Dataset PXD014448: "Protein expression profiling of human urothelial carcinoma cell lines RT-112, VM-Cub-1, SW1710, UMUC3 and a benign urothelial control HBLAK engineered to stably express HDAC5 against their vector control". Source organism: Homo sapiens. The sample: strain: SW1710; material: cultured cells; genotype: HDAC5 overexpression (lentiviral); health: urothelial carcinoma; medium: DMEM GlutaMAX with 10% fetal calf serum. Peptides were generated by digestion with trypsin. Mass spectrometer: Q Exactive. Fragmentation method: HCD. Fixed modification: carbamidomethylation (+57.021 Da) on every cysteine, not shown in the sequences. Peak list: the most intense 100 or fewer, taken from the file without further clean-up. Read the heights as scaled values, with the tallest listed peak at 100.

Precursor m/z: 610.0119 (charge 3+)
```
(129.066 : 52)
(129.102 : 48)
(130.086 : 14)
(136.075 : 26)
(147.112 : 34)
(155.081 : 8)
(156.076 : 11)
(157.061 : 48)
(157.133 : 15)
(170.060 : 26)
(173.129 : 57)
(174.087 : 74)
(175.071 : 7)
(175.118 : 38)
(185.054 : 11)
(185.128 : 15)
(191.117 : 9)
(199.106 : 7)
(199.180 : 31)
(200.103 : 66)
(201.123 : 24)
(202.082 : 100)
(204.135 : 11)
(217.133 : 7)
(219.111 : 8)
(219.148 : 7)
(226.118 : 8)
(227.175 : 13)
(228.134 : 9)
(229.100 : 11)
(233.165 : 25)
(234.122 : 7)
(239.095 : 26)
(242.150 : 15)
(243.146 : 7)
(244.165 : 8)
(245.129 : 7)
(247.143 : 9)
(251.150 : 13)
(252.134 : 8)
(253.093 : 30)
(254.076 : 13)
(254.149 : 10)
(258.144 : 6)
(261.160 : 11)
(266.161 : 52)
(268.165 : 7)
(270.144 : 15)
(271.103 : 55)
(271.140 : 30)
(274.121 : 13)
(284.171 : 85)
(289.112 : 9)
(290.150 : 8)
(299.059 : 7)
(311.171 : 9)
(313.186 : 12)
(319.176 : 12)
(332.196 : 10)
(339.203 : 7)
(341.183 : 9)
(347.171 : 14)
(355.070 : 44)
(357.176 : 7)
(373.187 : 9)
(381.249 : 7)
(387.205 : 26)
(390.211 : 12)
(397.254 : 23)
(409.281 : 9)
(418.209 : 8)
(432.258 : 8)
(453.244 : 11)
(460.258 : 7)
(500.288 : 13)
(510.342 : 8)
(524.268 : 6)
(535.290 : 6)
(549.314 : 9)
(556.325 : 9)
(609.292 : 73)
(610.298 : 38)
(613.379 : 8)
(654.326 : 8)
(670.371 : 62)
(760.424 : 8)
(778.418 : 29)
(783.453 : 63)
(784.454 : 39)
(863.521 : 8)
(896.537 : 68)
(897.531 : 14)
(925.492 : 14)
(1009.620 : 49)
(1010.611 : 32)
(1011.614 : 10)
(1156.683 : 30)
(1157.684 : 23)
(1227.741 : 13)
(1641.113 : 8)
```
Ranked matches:
#1 NSSLAGAAFLLLCLLHK, probability 0.99
Mods: only the fixed ones
Formula: C83H138N22O22S
Calculated mass: 1827.0077 Da
Mass error: +3.4 ppm
Intensity explained: 49%
From protein: ATP-binding cassette sub-family D member 3 (ABCD3, P28288)
Residues: 12-28
Species: Homo sapiens
Residues whose order the peaks leave open: N1-S2, L4-A7
Explained peaks: y1 +K = 147.112, y2 +H = 284.171, y3 +L = 397.254, y4 +L = 510.342, y5 +C = 670.371, y6 +L = 783.453, y7 +L = 896.537, y8 +L = 1009.620, y9 +F = 1156.683, y10 +A = 1227.741, b2 +NS = 202.082, b3 +S = 289.112, y1-18 = 129.102, y1-17 = 130.086, y2-18 = 266.161, b2-17 = 185.054, b3-18 = 271.103, b8-18 = 654.326, a2 = 174.087, int(AGA) = 200.103, int(LAG) = 242.150, int(AGAA) = 271.140, int(AAF) = 290.150, int(LAGA) = 313.186, int(AFL) = 332.196, int(GAAF) = 347.171, int(LLC) = 387.205, int(LLLC) = 500.288, y6 isotope = 784.454, y9 isotope = 1157.684